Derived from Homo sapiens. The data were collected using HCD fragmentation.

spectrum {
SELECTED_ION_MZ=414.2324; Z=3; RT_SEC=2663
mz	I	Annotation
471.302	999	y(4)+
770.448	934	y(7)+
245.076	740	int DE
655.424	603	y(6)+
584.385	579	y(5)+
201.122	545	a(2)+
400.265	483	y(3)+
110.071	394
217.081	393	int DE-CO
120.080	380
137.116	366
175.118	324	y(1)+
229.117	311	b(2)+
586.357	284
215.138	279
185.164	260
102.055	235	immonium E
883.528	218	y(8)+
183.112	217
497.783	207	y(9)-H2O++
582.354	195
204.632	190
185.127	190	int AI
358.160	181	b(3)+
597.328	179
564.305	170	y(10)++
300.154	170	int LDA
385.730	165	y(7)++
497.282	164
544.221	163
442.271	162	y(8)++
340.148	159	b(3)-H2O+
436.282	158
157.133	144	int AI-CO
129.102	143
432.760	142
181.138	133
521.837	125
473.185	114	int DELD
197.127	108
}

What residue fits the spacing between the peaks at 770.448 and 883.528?
The interval measures 113.080 and matches leucine or isoleucine (L/I), residue mass 113.084.

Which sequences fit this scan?
IDELDAIAPKR [secure]